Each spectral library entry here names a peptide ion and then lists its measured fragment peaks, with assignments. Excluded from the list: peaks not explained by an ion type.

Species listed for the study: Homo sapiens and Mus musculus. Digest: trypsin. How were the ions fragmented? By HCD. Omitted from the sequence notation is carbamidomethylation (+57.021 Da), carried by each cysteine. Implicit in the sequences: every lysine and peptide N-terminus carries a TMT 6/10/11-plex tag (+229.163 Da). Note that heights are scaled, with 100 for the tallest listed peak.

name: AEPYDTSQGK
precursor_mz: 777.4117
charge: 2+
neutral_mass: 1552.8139
ms2:
  - [230.170, 100.0, "cleaved tag"]
  - [273.213, 16.2, "a1"]
  - [301.208, 24.1, "b1"]
  - [376.277, 24.6, "y1"]
  - [402.257, 19.7, "a2"]
  - [430.252, 49.9, "b2"]
  - [433.301, 12.9, "y2"]
  - [561.355, 7.4, "y3"]
  - [648.394, 9.8, "y4"]
  - [749.441, 24.5, "y5"]
  - [768.415, 7.7, "p-H2O 2+"]
  - [805.398, 27.6, "b5"]
  - [864.468, 7.5, "y6"]
  - [1124.588, 28.7, "y8"]
Assignment confidence: high, 99%

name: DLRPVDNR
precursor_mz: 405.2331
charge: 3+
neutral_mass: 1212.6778
ms2:
  - [112.087, 11.0, "immonium R-NH3"]
  - [158.092, 8.3, "y1-NH3"]
  - [169.133, 13.5, "internal PV-CO"]
  - [175.119, 24.9, "y1"]
  - [197.128, 6.1, "internal PV"]
  - [230.170, 19.3, "cleaved tag"]
  - [270.192, 10.9, "internal LR"]
  - [272.135, 29.9, "y2-NH3"]
  - [289.162, 100.0, "y2"]
  - [300.659, 5.1, "y5 2+"]
  - [307.695, 13.4, "b3 2+"]
  - [312.156, 9.6, "internal PVD"]
  - [345.197, 86.9, "b1"]
  - [387.161, 4.4, "y3-NH3"]
  - [430.287, 10.5, "a2"]
  - [435.251, 32.6, "y7 2+"]
  - [458.282, 17.1, "b2"]
  - [463.269, 18.2, "b6 2+"]
  - [503.258, 11.2, "y4"]
  - [583.285, 6.6, "y5-NH3"]
  - [597.356, 20.1, "b3-NH3"]
  - [600.310, 44.4, "y5"]
Assignment confidence: high, 99%

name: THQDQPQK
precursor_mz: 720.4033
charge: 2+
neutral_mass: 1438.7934
ms2:
  - [110.071, 8.8, "immonium H"]
  - [230.169, 100.0, "cleaved tag"]
  - [266.125, 7.5, "internal HQ"]
  - [303.220, 12.6, "a1"]
  - [331.218, 27.8, "b1"]
  - [376.274, 29.8, "y1"]
  - [440.284, 12.4, "a2"]
  - [468.276, 16.2, "b2"]
  - [555.300, 10.2, "y7 2+"]
  - [596.336, 15.3, "b3"]
  - [601.386, 79.6, "y3"]
  - [711.364, 74.9, "b4"]
  - [711.887, 16.3, "p-NH3 2+"]
  - [729.442, 41.8, "y4"]
  - [811.426, 9.2, "a5"]
  - [839.417, 38.7, "b5"]
  - [844.468, 28.2, "y5"]
  - [955.510, 9.4, "y6-NH3"]
  - [972.527, 20.4, "y6"]
  - [1109.586, 15.5, "y7"]
Assignment confidence: high, 99%

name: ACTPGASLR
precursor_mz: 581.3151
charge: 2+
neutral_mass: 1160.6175
ms2:
  - [158.092, 11.9, "y1-NH3"]
  - [175.119, 57.9, "y1"]
  - [230.170, 100.0, "cleaved tag"]
  - [271.177, 9.4, "y2-NH3"]
  - [273.212, 15.4, "a1"]
  - [301.208, 17.5, "b1"]
  - [433.242, 8.5, "a2"]
  - [461.238, 21.6, "b2"]
  - [534.290, 13.8, "a3"]
  - [562.286, 33.7, "b3"]
  - [583.321, 11.8, "y6-NH3"]
  - [600.346, 27.9, "y6"]
  - [716.360, 21.0, "b5"]
  - [759.401, 11.7, "a6"]
  - [787.397, 20.5, "b6"]
  - [856.417, 10.0, "b7-H2O"]
  - [861.425, 17.8, "y8"]
  - [874.427, 20.9, "b7"]
Assignment confidence: high, 99%

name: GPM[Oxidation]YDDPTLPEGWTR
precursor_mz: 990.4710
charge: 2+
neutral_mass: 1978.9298
ms2:
  - [175.118, 9.9, "y1"]
  - [181.096, 2.6, "internal PT-H2O"]
  - [199.107, 2.9, "internal PT"]
  - [227.102, 3.1, "internal PE"]
  - [230.169, 19.9, "cleaved tag"]
  - [259.139, 4.9, "y2-NH3"]
  - [259.196, 4.8, "a1"]
  - [284.124, 4.1, "internal PEG"]
  - [287.191, 15.0, "b1"]
  - [467.279, 4.2, "b3-CH4SO"]
  - [470.201, 4.1, "internal PEGW"]
  - [502.240, 2.7, "y4-NH3"]
  - [519.266, 20.4, "y4"]
  - [728.335, 6.3, "y6-NH3"]
  - [745.366, 28.6, "y6"]
  - [858.438, 5.1, "y7"]
  - [860.397, 52.2, "b6-CH4SO"]
  - [924.394, 7.4, "b6"]
  - [958.470, 47.1, "p-CH4SO 2+"]
  - [1038.532, 5.8, "y9-H2O"]
  - [1039.512, 4.2, "y9-NH3"]
  - [1056.543, 100.0, "y9"]
  - [1058.500, 6.2, "b8-CH4SO"]
  - [1153.564, 3.3, "y10-H2O"]
  - [1171.572, 16.6, "y10"]
  - [1629.749, 2.7, "y14-CH4SO"]
  - [1686.763, 2.6, "b13-H2O"]
Assignment confidence: high, 99%